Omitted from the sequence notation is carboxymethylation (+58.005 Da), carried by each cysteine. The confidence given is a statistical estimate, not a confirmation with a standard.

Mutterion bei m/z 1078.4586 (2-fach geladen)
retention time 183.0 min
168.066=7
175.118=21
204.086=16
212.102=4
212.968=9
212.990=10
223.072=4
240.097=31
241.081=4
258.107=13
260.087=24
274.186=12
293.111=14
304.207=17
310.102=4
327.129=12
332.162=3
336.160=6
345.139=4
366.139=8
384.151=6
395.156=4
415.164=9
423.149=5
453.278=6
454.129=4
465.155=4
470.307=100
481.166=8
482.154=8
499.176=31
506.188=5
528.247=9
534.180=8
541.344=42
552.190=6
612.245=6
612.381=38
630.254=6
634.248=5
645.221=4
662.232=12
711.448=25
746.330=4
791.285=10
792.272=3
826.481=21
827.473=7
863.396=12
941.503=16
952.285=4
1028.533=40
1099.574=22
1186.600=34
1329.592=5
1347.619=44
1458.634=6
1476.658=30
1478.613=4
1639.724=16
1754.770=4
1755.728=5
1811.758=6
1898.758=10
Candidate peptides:
1. EQSGDYECSASN(+0.98)DVAAPVVR (99%)
Elemental formula: C87H134N24O38S; Theoretical neutral mass: 2154.9012 Da; Precursor mass error: +0.7 ppm; Residues the ladder does not order: E1-Q2, G4-D5, P17-V18
Matched peaks:
168.066=7 [unassigned]
175.118=21 [y1]
204.086=16 [unassigned]
212.102=4 [unassigned]
212.968=9 [unassigned]
212.990=10 [unassigned]
223.072=4 [unassigned]
240.097=31 [b2-H2O]
241.081=4 [b2-NH3]
258.107=13 [b2]
260.087=24 [internal SGD]
274.186=12 [y2]
293.111=14 [internal YE]
304.207=17 [unassigned]
310.102=4 [unassigned]
327.129=12 [b3-H2O]
332.162=3 [unassigned]
336.160=6 [unassigned]
345.139=4 [b3]
366.139=8 [unassigned]
384.151=6 [b4-H2O]
395.156=4 [unassigned]
415.164=9 [unassigned]
423.149=5 [internal SGDY]
453.278=6 [y4-NH3]
454.129=4 [internal YEC]
465.155=4 [unassigned]
470.307=100 [y4]
481.166=8 [unassigned]
482.154=8 [unassigned]
499.176=31 [b5-H2O]
506.188=5 [unassigned]
528.247=9 [unassigned]
534.180=8 [unassigned]
541.344=42 [y5]
552.190=6 [unassigned]
612.245=6 [unassigned]
612.381=38 [y6]
630.254=6 [unassigned]
634.248=5 [unassigned]
645.221=4 [unassigned]
662.232=12 [unassigned]
711.448=25 [y7]
746.330=4 [unassigned]
791.285=10 [b7-H2O]
792.272=3 [b7-NH3]
826.481=21 [y8]
827.473=7 [unassigned]
863.396=12 [unassigned]
941.503=16 [y9]
952.285=4 [unassigned]
1028.533=40 [y10]
1099.574=22 [y11]
1186.600=34 [y12]
1329.592=5 [unassigned]
1347.619=44 [y13]
1458.634=6 [unassigned]
1476.658=30 [y14]
1478.613=4 [unassigned]
1639.724=16 [y15]
1754.770=4 [unassigned]
1755.728=5 [unassigned]
1811.758=6 [y17]
1898.758=10 [unassigned]

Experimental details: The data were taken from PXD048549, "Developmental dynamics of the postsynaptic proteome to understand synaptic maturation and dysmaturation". Organisms in this study: Callithrix jacchus and Mus musculus. Postsynaptic density purified by differential and sucrose gradient centrifugation; reduction, carboxymethylation, desalting, trypsin digestion; nano-LC C18 250 min gradient on Q Exactive HF-X, positive mode, top-10 data-dependent acquisition, label-free quantification. The sample: health: normal; time: adult; extract: postsynaptic density fraction. The digest was prepared with trypsin. Acquired on Q Exactive HF-X with HCD.